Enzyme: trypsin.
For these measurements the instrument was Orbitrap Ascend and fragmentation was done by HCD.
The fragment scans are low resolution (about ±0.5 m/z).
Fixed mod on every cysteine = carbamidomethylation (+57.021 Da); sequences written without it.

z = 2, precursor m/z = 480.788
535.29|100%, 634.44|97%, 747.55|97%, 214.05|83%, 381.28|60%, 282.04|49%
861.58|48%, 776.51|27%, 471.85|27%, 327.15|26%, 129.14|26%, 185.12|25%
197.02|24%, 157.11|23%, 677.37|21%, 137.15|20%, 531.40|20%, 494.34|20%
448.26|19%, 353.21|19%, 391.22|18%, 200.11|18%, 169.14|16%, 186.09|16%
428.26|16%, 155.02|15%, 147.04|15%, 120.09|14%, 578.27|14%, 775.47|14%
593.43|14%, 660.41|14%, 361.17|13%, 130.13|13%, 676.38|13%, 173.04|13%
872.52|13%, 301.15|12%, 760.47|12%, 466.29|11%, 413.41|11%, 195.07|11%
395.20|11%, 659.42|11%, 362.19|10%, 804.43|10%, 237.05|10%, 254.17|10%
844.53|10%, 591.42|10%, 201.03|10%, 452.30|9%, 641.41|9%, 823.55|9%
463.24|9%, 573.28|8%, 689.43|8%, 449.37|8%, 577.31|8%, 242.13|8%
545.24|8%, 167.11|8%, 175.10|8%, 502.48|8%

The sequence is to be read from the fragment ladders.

The precursor has m/z 480.788 and charge 2+, which gives a neutral mass of 959.561 Da.

y ladder, starting at 19.018 for water plus a proton, read from the C-terminus:
y? 155.02: +136.00 = residues left unassigned
y? 254.17: +99.15 = V
y? 391.22: +137.05 = H
y? 448.26: +57.04 = G
y? 535.29: +87.03 = S
y? 634.44: +99.15 = V
y? 747.55: +113.11 = L/I
y? 861.58: +114.03 = N
Step from the last y ion to MH+: 98.99 = V

Start at 1.007 (a proton) and follow the b series from the N-terminus:
b2 214.05: +213.04 = a gap that fits G + R, or N + V (order open)
b3 327.15: +113.10 = L/I

That gives VNLVSGHV(136.00 Da); these steps do not settle the rest. L stands for leucine or isoleucine, which have the same mass.

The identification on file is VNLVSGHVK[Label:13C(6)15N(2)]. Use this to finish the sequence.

136.00: K[Label:13C(6)15N(2)], 136.109 by calculation
The peptide's calculated mass is 959.564 Da.

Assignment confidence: confident
Identified fragments: 137.15 = y1-H2O | 155.02 = y1 | 197.02 = b2-NH3 | 214.05 = b2 | 254.17 = y2 | 327.15 = b3 | 391.22 = y3 | 448.26 = y4 | 471.85 = precursor-H2O(2+) | 535.29 = y5 | 634.44 = y6 | 689.43 = b7-H2O | 747.55 = y7 | 861.58 = y8